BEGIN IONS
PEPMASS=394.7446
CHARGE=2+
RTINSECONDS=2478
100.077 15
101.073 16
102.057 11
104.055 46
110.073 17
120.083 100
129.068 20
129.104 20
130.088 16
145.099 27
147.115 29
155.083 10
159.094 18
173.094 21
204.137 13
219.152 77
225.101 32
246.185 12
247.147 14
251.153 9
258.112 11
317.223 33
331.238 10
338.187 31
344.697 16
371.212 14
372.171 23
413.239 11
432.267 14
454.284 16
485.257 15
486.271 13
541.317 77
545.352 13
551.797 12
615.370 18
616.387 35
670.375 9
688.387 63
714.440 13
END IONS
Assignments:
- 147.115: y1 +K
- 246.185: y2 +V
- 432.267: y3 +W
- 545.352: y4 +L
- 616.387: y5 +A
- 173.094: b2 +AT
- 129.104: y1-H2O
- 130.088: y1-NH3
- 155.083: b2-H2O
- 145.099: a2
- 159.094: imm(W)
Candidates, best first:
#1 ATALWVK 0.90
Chemical formula: C38H61N9O9
Precursor error: +19.5 ppm
Matched intensity: 22%
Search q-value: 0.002
Protein: DUF4357 domain-containing protein (RAK27_13200, A0AAW9K5Y7)
Location: 172-178
Species: Carnobacterium maltaromaticum
Measured neutral mass: 787.475 Da

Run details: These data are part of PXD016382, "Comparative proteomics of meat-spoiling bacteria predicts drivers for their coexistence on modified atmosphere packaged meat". Sample conditions: material: bacterial cells; medium: meat simulation medium; time: exponential growth phase. The protease used was trypsin. Instrument = Q Exactive HF-X; fragmentation = HCD.